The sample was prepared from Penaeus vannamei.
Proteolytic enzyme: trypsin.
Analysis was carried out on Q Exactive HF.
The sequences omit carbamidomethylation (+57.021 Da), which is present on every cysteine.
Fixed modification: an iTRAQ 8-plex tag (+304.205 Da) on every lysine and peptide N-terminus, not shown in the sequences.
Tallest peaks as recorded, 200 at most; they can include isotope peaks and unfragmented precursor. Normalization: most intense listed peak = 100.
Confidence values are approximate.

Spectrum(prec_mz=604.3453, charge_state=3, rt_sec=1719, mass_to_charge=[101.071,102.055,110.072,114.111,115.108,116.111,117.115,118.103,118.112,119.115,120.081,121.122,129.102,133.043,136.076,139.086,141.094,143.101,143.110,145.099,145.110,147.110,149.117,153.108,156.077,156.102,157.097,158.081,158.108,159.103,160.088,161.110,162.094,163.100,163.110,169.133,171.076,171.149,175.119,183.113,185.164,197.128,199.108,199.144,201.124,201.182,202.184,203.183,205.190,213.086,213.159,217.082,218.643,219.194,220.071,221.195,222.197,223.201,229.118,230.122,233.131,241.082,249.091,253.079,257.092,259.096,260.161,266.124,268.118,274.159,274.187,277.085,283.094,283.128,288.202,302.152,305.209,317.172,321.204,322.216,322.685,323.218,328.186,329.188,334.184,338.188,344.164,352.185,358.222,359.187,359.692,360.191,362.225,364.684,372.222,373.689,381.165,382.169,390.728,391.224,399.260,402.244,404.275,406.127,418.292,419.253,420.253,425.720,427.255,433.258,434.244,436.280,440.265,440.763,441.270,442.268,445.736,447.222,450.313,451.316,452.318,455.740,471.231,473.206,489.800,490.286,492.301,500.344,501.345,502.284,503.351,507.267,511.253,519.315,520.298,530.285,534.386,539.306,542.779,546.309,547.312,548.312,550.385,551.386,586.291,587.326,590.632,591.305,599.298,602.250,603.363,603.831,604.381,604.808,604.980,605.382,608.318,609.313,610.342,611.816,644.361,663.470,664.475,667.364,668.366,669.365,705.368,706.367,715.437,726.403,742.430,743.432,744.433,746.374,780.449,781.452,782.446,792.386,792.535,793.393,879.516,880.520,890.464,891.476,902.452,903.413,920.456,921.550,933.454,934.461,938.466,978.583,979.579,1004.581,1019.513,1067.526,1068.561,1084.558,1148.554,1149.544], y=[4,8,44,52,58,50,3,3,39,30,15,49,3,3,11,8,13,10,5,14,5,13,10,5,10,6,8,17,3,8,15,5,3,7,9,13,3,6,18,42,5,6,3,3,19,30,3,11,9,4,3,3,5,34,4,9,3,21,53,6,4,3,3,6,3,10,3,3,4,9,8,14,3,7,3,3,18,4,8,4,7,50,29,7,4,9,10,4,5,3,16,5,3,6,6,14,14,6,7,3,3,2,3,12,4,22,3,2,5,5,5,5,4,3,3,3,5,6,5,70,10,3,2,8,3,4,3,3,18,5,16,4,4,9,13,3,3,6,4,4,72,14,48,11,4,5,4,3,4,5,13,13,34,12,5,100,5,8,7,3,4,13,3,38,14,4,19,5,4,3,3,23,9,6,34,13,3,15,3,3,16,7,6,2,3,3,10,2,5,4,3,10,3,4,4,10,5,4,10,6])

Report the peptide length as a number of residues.
Number of residues: 10.

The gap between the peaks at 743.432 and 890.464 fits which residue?
The spacing comes out at 147.032. That corresponds to methionine (M) with oxidation, residue mass 147.035.

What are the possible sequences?
NQPVM[Oxidation]EEIVK
Confidence in the match: 99%

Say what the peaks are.
101.071 = immonium Q, 102.055 = immonium E, 114.111 = reporter ion, 115.108 = reporter ion, 116.111 = reporter ion, 117.115 = reporter ion, 118.103 = reporter ion, 118.112 = reporter ion, 119.115 = reporter ion, 121.122 = reporter ion, 305.209 = tag ion, 344.164 = internal PVM[Oxidation], 406.127 = internal M[Oxidation]EE, 419.253 = b1, 420.253 = b1 M+1, 451.316 = y1, 452.318 = y1 M+1, 473.206 = internal PVM[Oxidation]E, 519.315 = a2, 530.285 = b2-NH3, 547.312 = b2, 548.312 = b2 M+1, 550.385 = y2, 551.386 = y2 M+1, 602.250 = internal PVM[Oxidation]EE, 644.361 = b3, 663.470 = y3, 664.475 = y3 M+1, 715.437 = a4, 726.403 = b4-NH3, 743.432 = b4, 744.433 = b4 M+1, 890.464 = b5, 891.476 = b5 M+1, 921.550 = y5, 1019.513 = b6, 1084.558 = b7-CH4SO, 1148.554 = b7